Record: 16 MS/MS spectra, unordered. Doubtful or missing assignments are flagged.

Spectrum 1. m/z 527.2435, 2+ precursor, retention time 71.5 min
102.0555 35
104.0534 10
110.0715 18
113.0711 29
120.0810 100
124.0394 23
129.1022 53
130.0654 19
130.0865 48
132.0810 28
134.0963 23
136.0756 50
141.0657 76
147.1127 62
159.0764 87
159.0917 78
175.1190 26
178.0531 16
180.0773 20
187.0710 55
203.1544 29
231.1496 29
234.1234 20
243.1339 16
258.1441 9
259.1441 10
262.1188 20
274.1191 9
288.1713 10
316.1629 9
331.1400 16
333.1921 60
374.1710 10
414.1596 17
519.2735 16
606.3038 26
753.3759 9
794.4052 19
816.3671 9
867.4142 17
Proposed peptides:
- GENFSWWK, probability 0.99
PTMs: none
Molecular formula: C51H64N12O13
Bonds covered: 6 of 7
Neutral mass: 1052.472 Da
Marked peaks: 120.0810 is Imm-F; 159.0764 is a2; 159.0917 is Imm-W; 147.1127 is y1; 333.1921 is y2; 187.0710 is b2; 129.1022 is y1-18; 130.0865 is y1-17; 102.0555 is Imm-E; 606.3038 is y4; 234.1234 is internal NF-28; 262.1188 is internal NF; 867.4142 is y6; 519.2735 is y3; 753.3759 is y5; 316.1629 is y2-17; 274.1191 is internal SW

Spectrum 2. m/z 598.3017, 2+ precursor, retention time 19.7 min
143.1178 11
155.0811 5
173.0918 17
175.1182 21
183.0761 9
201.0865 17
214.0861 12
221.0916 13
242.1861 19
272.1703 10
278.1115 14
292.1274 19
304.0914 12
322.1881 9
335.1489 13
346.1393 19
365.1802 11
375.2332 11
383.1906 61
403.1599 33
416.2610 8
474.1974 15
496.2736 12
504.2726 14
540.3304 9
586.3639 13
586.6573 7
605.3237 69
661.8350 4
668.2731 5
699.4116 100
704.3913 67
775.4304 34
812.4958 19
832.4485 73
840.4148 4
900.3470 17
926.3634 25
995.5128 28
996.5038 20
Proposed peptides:
- EAYGAVTQ[+0.9840]TVR, probability 0.99
PTMs: deamidation on Q8
Molecular formula: C51H82N14O19
Bonds covered: 8 of 10
Neutral mass: 1194.589 Da
Marked peaks: 832.4485 is y8; 605.3237 is y5; 704.3913 is y6; 775.4304 is y7; 403.1599 is b4-18; 995.5128 is y9; 175.1182 is y1; 292.1274 is internal AYG; 346.1393 is b3-18; 173.0918 is a2; 201.0865 is b2; 474.1974 is b5-18; 504.2726 is y4; 221.0916 is internal YG; 375.2332 is y3; 183.0761 is b2-18

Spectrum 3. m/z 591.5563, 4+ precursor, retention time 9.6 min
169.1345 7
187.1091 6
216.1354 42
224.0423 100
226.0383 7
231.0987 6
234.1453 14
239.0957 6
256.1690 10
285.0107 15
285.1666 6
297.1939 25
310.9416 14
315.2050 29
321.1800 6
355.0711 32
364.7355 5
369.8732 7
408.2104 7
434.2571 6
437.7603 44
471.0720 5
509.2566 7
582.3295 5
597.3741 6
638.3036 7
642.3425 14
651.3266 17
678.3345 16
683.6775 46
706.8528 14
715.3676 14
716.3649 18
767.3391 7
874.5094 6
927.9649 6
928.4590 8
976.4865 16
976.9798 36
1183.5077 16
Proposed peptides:
- SKVPPSTQVKKGEETEETSSSK, probability 0.90
PTMs: none
Molecular formula: C98H167N27O40
Bonds covered: 10 of 21
Neutral mass: 2362.196 Da
Marked peaks: 683.6775 is y19(3+); 216.1354 is b2; 976.9798 is y18(2+) iso1; 315.2050 is b3; 297.1939 is b3-18; 651.3266 is y18(3+); 1183.5077 is y11; 976.4865 is y18(2+); 234.1453 is y2; 928.4590 is b17(2+) iso1; 509.2566 is y5; 767.3391 is y7; 408.2104 is y4; 638.3036 is y6; 321.1800 is y3; 927.9649 is b17(2+)

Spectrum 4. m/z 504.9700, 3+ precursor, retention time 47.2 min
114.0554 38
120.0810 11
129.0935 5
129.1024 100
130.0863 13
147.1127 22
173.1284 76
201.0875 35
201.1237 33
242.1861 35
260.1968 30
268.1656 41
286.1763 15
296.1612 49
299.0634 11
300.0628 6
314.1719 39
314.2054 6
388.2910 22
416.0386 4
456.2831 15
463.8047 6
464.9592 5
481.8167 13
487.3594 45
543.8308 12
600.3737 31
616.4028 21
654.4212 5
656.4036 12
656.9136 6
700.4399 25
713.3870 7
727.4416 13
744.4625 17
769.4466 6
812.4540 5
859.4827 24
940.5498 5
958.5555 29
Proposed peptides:
- [+42.0106]-ASLLKVDQEVKLK, probability 0.99
PTMs: acetylation on the N-terminus
Molecular formula: C68H121N17O21
Bonds covered: 12 of 12
Neutral mass: 1511.888 Da
Marked peaks: 129.1024 is y1-18; 173.1284 is internal SL-28; 296.1612 is b3-18; 487.3594 is y4; 314.1719 is b3; 114.0554 is b1; 201.0875 is b2; 242.1861 is y2-18; 201.1237 is internal SL; 600.3737 is y10(2+); 260.1968 is y2; 958.5555 is y8; 700.4399 is y12(2+); 859.4827 is y7; 147.1127 is y1; 388.2910 is y3; 616.4028 is y5; 744.4625 is y6; 286.1763 is a3; 456.2831 is internal LKVD; 727.4416 is y6-17; 130.0863 is y1-17; 543.8308 is y9(2+); 769.4466 is b7; 314.2054 is internal SLL; 656.9136 is y11(2+); 940.5498 is y8-18; 654.4212 is b6

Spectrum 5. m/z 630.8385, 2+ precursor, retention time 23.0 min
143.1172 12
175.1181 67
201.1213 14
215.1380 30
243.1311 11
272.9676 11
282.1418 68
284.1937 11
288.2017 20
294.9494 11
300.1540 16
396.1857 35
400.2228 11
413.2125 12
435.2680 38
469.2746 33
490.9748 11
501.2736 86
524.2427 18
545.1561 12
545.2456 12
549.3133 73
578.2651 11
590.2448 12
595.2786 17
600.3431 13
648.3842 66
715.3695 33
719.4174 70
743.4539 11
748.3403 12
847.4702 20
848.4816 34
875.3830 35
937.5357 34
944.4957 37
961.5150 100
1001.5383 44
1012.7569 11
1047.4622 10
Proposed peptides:
- [+43.0058]-QKNQAVNFLR, probability 0.90
PTMs: carbamylation on the N-terminus
Molecular formula: C54H89N19O16
Bonds covered: 8 of 9
Neutral mass: 1259.662 Da
Marked peaks: 961.5150 is y8; 549.3133 is y4; 719.4174 is y6; 175.1181 is y1; 648.3842 is y5; 435.2680 is y3; 944.4957 is y8-17; 288.2017 is y2; 847.4702 is y7; 413.2125 is internal NQAV

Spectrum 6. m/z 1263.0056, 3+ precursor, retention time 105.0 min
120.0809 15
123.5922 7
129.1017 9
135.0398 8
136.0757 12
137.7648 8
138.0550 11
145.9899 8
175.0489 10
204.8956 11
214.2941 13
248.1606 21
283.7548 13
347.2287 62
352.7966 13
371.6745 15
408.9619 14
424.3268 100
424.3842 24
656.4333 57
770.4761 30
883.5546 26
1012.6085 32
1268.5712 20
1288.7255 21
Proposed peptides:
- KEILASFISGLFNFYEDLYFTYLEINPLVVTK, probability 0.60
- none of these, probability 0.40
Neutral mass: 3785.995 Da
Marked peaks: 347.2287 is y3; 656.4333 is y6; 1012.6085 is y9; 770.4761 is y7; 883.5546 is y8; 248.1606 is y2; 120.0809 is Imm-F; 136.0757 is Imm-Y; 129.1017 is y1-18

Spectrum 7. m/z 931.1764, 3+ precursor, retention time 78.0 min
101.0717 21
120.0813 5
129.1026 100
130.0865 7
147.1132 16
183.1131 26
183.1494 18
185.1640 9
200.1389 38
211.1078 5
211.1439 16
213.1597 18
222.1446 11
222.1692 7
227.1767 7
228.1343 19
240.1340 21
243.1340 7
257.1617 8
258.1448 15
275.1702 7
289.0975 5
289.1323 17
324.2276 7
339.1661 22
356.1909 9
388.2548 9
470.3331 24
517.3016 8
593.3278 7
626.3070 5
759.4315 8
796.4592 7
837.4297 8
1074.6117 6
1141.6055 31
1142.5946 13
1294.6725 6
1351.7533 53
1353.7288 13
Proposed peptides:
- QVQC[+57.0215]KPLLESQKPLPDAVLEELQK selected as M+1, probability 0.90
PTMs: carbamidomethylation on C4
Molecular formula: C123H208N32O39S
Bonds covered: 9 of 23
Neutral mass: 2790.507 Da (M+1 peak)
Marked peaks: 129.1026 is y1-18; 1351.7533 is y12; 200.1389 is a2; 1141.6055 is y10; 339.1661 is b3-17; 101.0717 is a1; 228.1343 is b2; 213.1597 is internal VL; 183.1494 is internal PL-28; 289.1323 is internal C[+57.0215]K; 147.1132 is y1; 211.1439 is internal PL; 258.1448 is y2-17; 388.2548 is y3; 185.1640 is internal VL-28; 356.1909 is b3; 257.1617 is y2-18; 517.3016 is y4; 759.4315 is y6; 837.4297 is b7-17; 593.3278 is internal PLPDAV; 130.0865 is y1-17; 227.1767 is internal LL; 324.2276 is internal PLL; 275.1702 is y2; 243.1340 is internal LE; 289.0975 is internal QC[+57.0215]; 626.3070 is b5-18; 211.1078 is b2-17

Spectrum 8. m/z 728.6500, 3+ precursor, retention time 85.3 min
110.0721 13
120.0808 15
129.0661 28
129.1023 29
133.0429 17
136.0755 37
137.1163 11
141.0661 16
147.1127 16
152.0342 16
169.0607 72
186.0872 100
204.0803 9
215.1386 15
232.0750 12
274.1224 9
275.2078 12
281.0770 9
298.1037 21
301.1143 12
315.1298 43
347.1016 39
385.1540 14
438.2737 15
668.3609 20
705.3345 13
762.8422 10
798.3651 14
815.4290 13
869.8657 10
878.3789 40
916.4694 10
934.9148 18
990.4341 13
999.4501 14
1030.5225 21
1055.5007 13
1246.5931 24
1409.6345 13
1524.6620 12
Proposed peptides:
- GQELC[+57.0215]ADYSENTFTEYKK selected as M+1, probability 0.90
PTMs: carbamidomethylation on C5
Molecular formula: C94H139N23O35S
Bonds covered: 14 of 17
Neutral mass: 2182.928 Da (M+1 peak)
Marked peaks: 186.0872 is b2; 169.0607 is b2-17; 315.1298 is b3; 878.3789 is y14(2+); 347.1016 is internal C[+57.0215]AD; 136.0755 is Imm-Y; 129.1023 is y1-18; 1246.5931 is y10; 298.1037 is b3-17; 1030.5225 is y8; 668.3609 is y5; 934.9148 is y15(2+); 133.0429 is Imm-C(cam); 147.1127 is y1; 438.2737 is y3; 120.0808 is Imm-F; 999.4501 is y16(2+); 798.3651 is y13(2+); 815.4290 is y6; 705.3345 is y11(2+); 990.4341 is y16-18(2+); 275.2078 is y2; 232.0750 is internal C[+57.0215]A; 916.4694 is y7; 869.8657 is y14-17(2+); 762.8422 is y12(2+); 274.1224 is internal LC[+57.0215]; 204.0803 is internal C[+57.0215]A-28

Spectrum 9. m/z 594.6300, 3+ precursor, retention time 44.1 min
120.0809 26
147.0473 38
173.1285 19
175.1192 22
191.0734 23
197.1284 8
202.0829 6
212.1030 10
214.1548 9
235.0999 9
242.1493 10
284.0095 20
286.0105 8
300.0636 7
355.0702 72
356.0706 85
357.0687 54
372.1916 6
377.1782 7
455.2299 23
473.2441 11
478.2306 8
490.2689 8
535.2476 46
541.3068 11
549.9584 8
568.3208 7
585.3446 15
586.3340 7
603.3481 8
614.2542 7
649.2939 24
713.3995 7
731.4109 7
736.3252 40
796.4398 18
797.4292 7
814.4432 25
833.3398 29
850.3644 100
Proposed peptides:
- QLFTLQTVNSNGTSDR selected as M+1, probability 0.90
PTMs: none
Molecular formula: C74H121N23O28
Bonds covered: 11 of 15
Neutral mass: 1780.868 Da (M+1 peak)
Marked peaks: 850.3644 is y8; 535.2476 is y5; 736.3252 is y7; 833.3398 is y8-17; 120.0809 is Imm-F; 814.4432 is b7-18; 649.2939 is y6; 175.1192 is y1; 585.3446 is b5-18; 473.2441 is b4-17; 242.1493 is b2; 214.1548 is a2; 603.3481 is b5; 490.2689 is b4; 478.2306 is y4; 377.1782 is y3; 731.4109 is b6; 586.3340 is b5-17; 713.3995 is b6-18; 202.0829 is internal NS; 372.1916 is b3-17

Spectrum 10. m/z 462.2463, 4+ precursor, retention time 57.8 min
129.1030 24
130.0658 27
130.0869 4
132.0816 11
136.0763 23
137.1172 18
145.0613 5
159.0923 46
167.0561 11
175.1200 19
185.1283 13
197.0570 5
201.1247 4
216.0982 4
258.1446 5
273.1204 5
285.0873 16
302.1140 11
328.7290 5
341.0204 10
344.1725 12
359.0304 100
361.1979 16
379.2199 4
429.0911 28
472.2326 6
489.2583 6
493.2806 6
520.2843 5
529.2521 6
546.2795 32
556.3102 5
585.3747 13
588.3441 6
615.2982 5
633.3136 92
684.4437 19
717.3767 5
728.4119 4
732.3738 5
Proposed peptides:
- KKTNLVWDEVSGQWR, probability 0.99
PTMs: none
Molecular formula: C83H128N24O24
Bonds covered: 9 of 14
Neutral mass: 1844.956 Da
Marked peaks: 633.3136 is y5; 159.0923 is Imm-W; 546.2795 is y4; 129.1030 is b2(2+); 175.1200 is y1; 684.4437 is b6; 361.1979 is y2; 585.3747 is b5; 344.1725 is y2-17; 302.1140 is internal WD; 493.2806 is b8(2+); 489.2583 is y3; 529.2521 is y4-17; 472.2326 is y3-17; 145.0613 is internal SG; 273.1204 is internal SGQ; 615.2982 is y5-18; 216.0982 is internal TN

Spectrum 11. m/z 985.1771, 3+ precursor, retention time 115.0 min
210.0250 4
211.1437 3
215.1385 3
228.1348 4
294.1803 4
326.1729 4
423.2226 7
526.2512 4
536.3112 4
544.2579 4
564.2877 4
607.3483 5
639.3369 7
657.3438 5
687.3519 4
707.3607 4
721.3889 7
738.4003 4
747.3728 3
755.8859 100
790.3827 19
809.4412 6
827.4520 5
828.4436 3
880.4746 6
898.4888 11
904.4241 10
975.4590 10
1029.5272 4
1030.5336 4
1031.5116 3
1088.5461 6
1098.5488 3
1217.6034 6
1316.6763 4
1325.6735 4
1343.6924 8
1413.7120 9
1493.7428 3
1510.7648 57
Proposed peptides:
- EAIETIVAAMSNLVPPVELANPENQFR selected as M+1, probability 0.90
PTMs: none
Molecular formula: C130H210N34O42S
Bonds covered: 14 of 26
Neutral mass: 2952.509 Da (M+1 peak)
Marked peaks: 755.8859 is y13(2+); 1510.7648 is y13; 790.3827 is y6; 898.4888 is b9; 904.4241 is y7; 975.4590 is y8; 1413.7120 is y12; 1343.6924 is b13; 423.2226 is internal PPVE; 639.3369 is b6-18; 1088.5461 is y9; 1217.6034 is y10; 880.4746 is b9-18; 809.4412 is b8-18; 607.3483 is internal PPVELA; 827.4520 is b8; 657.3438 is b6; 707.3607 is y12(2+); 738.4003 is b7-18; 1030.5336 is b10 iso1; 526.2512 is b5-18; 326.1729 is internal PVE; 536.3112 is internal PPVEL; 544.2579 is b5; 1029.5272 is b10; 564.2877 is y4; 1325.6735 is b13-18; 228.1348 is internal NL; 294.1803 is internal VPP; 1098.5488 is b11-18; 747.3728 is y13-17(2+); 1493.7428 is y13-17; 215.1385 is internal TI

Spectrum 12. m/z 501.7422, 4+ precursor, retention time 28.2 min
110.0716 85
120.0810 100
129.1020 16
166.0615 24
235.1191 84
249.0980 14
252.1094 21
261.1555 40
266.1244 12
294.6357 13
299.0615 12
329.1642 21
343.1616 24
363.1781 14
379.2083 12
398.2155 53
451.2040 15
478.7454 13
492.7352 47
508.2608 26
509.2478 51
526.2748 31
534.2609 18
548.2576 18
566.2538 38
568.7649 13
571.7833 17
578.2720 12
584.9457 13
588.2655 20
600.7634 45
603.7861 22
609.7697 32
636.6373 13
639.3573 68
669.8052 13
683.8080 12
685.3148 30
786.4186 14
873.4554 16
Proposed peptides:
- PHQGQHIGEM[+15.9949]SFLQHNK, probability 0.99
PTMs: oxidation on M10
Molecular formula: C86H130N28O26S
Bonds covered: 12 of 16
Neutral mass: 2002.940 Da
Marked peaks: 120.0810 is Imm-F; 110.0716 is Imm-H; 235.1191 is b2; 639.3573 is y5; 398.2155 is y3; 509.2478 is y4-17; 492.7352 is b9(2+); 600.7634 is b11-18(2+); 261.1555 is y2; 566.2538 is b10(2+); 609.7697 is b11(2+); 526.2748 is y4; 685.3148 is b6; 508.2608 is y4-18; 343.1616 is b6(2+); 603.7861 is y10(2+); 252.1094 is internal HN; 548.2576 is b5; 571.7833 is y10-64(2+); 873.4554 is y7; 129.1020 is y1-18; 451.2040 is internal HQGQ; 786.4186 is y6; 363.1781 is b3; 379.2083 is internal QHI; 266.1244 is internal HQ

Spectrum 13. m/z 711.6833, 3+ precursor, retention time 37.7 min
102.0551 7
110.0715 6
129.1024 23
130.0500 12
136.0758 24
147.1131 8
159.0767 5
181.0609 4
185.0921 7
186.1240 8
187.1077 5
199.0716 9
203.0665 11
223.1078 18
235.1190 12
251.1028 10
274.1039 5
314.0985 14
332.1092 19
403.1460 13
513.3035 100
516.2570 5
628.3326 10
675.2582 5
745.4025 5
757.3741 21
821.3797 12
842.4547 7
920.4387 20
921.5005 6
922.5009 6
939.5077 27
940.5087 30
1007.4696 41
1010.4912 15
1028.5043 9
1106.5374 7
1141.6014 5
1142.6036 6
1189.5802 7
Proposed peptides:
- [+42.0106]-ETGKPKGDATVSYEDPPTAK, probability 0.90
PTMs: acetylation on the N-terminus
Molecular formula: C92H145N23O35
Bonds covered: 7 of 19
Neutral mass: 2132.028 Da
Marked peaks: 513.3035 is y5; 1007.4696 is y9; 136.0758 is Imm-Y; 129.1024 is y1-18; 757.3741 is y7; 920.4387 is y8; 223.1078 is internal SY-28; 251.1028 is internal SY; 628.3326 is y6; 147.1131 is y1; 186.1240 is internal GK; 1189.5802 is y11-18; 102.0551 is Imm-E; 1106.5374 is y10; 187.1077 is internal VS; 159.0767 is internal TG

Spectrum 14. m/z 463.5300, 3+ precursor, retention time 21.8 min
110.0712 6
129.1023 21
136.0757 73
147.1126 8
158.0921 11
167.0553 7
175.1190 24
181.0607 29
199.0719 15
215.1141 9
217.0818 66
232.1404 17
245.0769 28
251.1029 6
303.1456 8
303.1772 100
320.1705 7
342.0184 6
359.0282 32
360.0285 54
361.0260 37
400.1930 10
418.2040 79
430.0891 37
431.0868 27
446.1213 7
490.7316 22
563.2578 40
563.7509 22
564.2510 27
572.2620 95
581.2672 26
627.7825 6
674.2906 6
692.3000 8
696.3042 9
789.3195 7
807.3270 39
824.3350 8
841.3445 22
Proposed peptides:
- DEYRQDYDAGR selected as M+1, probability 0.90
PTMs: none
Molecular formula: C57H82N18O23
Bonds covered: 8 of 10
Neutral mass: 1387.568 Da (M+1 peak)
Marked peaks: 303.1772 is y3; 572.2620 is y9(2+); 418.2040 is y4; 136.0757 is Imm-Y; 217.0818 is a2; 563.2578 is y5-18; 807.3270 is b6; 245.0769 is b2; 564.2510 is y9-17(2+) iso1; 581.2672 is y5; 175.1190 is y1; 490.7316 is y8(2+); 563.7509 is y9-17(2+); 232.1404 is y2; 158.0921 is y1-17; 400.1930 is y4-18; 215.1141 is y2-17; 692.3000 is b5; 320.1705 is internal YR; 789.3195 is b6-18; 674.2906 is b5-18; 627.7825 is y10-18(2+)

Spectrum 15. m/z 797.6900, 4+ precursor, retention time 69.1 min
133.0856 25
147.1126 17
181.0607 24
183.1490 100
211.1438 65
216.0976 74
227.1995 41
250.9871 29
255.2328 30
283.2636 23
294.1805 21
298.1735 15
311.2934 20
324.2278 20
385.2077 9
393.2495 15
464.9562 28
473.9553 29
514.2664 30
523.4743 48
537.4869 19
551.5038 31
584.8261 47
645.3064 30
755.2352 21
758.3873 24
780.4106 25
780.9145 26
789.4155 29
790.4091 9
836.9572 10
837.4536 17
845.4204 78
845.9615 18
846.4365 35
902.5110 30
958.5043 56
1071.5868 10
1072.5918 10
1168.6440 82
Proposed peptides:
- SQPISSPVILQFGHAETLLPLLSLMGYFK selected as M+1, probability 0.90
PTMs: none
Molecular formula: C150H236N34O40S
Bonds covered: 11 of 28
Neutral mass: 3186.731 Da (M+1 peak)
Marked peaks: 1168.6440 is y10; 845.4204 is y7; 216.0976 is b2; 958.5043 is y8; 584.8261 is y10(2+); 846.4365 is b16(2+); 514.2664 is y4; 645.3064 is y5; 758.3873 is y6; 294.1805 is y2; 324.2278 is internal LLP; 147.1126 is y1; 298.1735 is internal PIS; 1072.5918 is y9 iso1; 1071.5868 is y9; 385.2077 is internal PISS

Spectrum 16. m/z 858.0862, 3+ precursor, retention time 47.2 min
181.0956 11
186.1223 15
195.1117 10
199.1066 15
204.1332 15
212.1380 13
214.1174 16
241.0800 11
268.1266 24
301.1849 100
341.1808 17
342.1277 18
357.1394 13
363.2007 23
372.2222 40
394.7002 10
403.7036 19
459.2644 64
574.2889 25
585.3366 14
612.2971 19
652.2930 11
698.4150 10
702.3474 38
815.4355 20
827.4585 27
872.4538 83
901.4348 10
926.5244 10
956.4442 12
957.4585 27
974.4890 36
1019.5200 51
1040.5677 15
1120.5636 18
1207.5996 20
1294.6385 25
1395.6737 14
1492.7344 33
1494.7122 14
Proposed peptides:
- [+42.0106]-M[+15.9949]KEPSSPPPAPTSSTFGLQDGNLR, probability 0.90
PTMs: acetylation on the N-terminus and oxidation on M1
Molecular formula: C110H174N30O39S
Bonds covered: 11 of 23
Neutral mass: 2571.237 Da
Marked peaks: 872.4538 is y8; 459.2644 is y4; 1019.5200 is y9; 702.3474 is y6; 1492.7344 is y14; 1294.6385 is y12; 574.2889 is y5; 363.2007 is internal PPPA; 1207.5996 is y11; 815.4355 is y7; 1120.5636 is y10; 199.1066 is internal PT; 1395.6737 is y13; 181.0956 is internal PT-18; 195.1117 is internal PP

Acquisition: Sample source (organism): Homo sapiens. Peptides were produced with trypsin as the protease. Fragmentation was done with HCD.